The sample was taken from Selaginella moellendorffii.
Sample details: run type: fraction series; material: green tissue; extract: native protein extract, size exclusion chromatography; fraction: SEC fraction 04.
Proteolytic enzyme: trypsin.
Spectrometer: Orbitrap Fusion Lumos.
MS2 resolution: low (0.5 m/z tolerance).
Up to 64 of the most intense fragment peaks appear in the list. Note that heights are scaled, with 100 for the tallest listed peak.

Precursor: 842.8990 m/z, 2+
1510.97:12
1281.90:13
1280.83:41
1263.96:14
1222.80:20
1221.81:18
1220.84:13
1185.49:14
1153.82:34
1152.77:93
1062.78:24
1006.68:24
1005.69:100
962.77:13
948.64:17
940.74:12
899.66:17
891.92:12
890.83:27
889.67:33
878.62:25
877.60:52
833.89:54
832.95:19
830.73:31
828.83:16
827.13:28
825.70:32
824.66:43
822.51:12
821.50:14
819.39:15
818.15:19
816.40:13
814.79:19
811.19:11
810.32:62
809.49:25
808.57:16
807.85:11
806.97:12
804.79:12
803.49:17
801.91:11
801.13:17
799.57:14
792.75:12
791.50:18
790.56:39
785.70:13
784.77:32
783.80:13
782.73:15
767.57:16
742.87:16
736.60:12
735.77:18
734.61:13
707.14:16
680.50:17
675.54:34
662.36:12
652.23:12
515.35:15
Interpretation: AFSVQFGASDSQEGVR
Confidence: near certain, 99%
Theoretical neutral mass: 1683.7853 Da | Precursor mass error: -1.1 ppm | Matched intensity: 39% | Cleavages seen: 8 of 15 | Measured neutral mass: 1683.783 Da | Order not shown by the fragments: A1-V4, S11-V15
Marked peaks: 675.54 y6, 790.56 y7, 877.60 y8, 948.64 y9, 1005.69 y10, 1152.77 y11, 1280.83 y12, 680.50 b6, 808.57 b8, 1510.97 b15, 515.35 b5-H2O, 833.89 precursor-H2O++, 791.50 y7 13C, 1006.68 y10 13C, 1153.82 y11 13C, 1281.90 y12 13C